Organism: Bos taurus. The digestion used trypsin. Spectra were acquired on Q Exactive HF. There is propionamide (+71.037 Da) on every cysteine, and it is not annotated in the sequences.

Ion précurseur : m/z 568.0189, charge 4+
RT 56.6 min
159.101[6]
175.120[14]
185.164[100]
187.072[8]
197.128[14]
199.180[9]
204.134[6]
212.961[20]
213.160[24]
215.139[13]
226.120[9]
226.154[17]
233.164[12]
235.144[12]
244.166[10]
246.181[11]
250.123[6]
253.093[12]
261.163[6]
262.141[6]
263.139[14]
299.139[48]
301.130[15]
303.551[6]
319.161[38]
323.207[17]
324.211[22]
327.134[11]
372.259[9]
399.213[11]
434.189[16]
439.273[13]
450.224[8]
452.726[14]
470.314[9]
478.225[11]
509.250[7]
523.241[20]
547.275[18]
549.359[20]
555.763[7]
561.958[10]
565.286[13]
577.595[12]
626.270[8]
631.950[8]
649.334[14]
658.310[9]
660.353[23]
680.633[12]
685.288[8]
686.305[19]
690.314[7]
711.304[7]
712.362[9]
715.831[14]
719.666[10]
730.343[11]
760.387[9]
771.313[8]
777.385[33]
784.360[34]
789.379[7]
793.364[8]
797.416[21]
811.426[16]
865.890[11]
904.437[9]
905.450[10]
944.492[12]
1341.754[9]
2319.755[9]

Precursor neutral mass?
Evaluating 4 × (m/z − 1.00728) gives 2268.046 Da.

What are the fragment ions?
185.164 -> a2, 213.160 -> b2, 262.141 -> y2, 319.161 -> y3, 399.213 -> y7 2+, 434.189 -> y4, 523.241 -> y14 3+, 547.275 -> y5, 565.286 -> y10 2+, 577.595 -> y15 3+, 631.950 -> y16 3+, 658.310 -> y12 2+, 660.353 -> y6, 686.305 -> y17 3+, 715.831 -> y13 2+, 784.360 -> y14 2+, 797.416 -> y7, 865.890 -> y15 2+, 944.492 -> y8

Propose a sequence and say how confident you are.
IVYYYHDADGQFHLIDGDK
Assignment confidence: 99%

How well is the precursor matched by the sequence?
Taking 568.0195 as the calculated m/z, the error equals -1.0 ppm.

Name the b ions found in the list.
b2.

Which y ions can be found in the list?
y2, y3, y4, y5, y6, y7, y8, y10, y12, y13, y14, y15, y16 and y17.